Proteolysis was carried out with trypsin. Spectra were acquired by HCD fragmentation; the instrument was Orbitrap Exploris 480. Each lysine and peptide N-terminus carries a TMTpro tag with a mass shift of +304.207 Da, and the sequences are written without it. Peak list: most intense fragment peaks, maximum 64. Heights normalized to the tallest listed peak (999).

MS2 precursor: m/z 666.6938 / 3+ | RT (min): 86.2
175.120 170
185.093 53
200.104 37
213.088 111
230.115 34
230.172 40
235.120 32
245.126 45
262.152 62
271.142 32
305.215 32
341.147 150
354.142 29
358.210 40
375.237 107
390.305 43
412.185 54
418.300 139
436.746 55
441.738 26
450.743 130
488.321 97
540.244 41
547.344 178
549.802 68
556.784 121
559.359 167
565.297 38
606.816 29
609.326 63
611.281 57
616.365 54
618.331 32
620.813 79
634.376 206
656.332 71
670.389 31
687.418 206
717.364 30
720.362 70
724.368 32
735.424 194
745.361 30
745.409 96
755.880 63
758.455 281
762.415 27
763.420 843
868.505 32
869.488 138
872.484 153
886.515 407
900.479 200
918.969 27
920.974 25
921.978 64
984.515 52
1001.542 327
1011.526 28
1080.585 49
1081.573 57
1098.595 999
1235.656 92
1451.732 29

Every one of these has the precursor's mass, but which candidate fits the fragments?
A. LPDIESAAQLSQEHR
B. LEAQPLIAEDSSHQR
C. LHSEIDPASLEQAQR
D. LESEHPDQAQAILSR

Answer: D

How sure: 99%
Ion assignments:
- y1, 175.12
- PD-CO internal, 185.09
- QA internal, 200.10
- PD internal, 213.09
- HP internal, 235.12
- y2-NH3, 245.13
- y2, 262.15
- AQA internal, 271.14
- cleaved tag, 305.22
- PDQ internal, 341.15
- SEH internal, 354.14
- y3-NH3, 358.21
- y3, 375.24
- a1, 390.31
- PDQA internal, 412.19
- b1, 418.30
- b5-H2O²⁺, 441.74
- b5²⁺, 450.74
- y4, 488.32
- PDQAQ internal, 540.24
- b2, 547.34
- y10²⁺, 549.80
- b7²⁺, 556.78
- y5, 559.36
- y11-H2O²⁺, 609.33
- PDQAQA internal, 611.28
- b3-H2O, 616.37
- y11²⁺, 618.33
- b8²⁺, 620.81
- b3, 634.38
- b9²⁺, 656.33
- y6-NH3, 670.39
- y6, 687.42
- y13-H2O²⁺, 717.36
- b10²⁺, 720.36
- a4, 735.42
- b4-H2O, 745.41
- b11²⁺, 755.88
- y7, 758.46
- b4, 763.42
- y8-H2O, 868.51
- y8-NH3, 869.49
- a5, 872.48
- y8, 886.52
- b5, 900.48
- y9-NH3, 984.52
- y9, 1001.54
- y10-H2O, 1080.59
- y10-NH3, 1081.57
- y10, 1098.60
- y11, 1235.66
- y13, 1451.73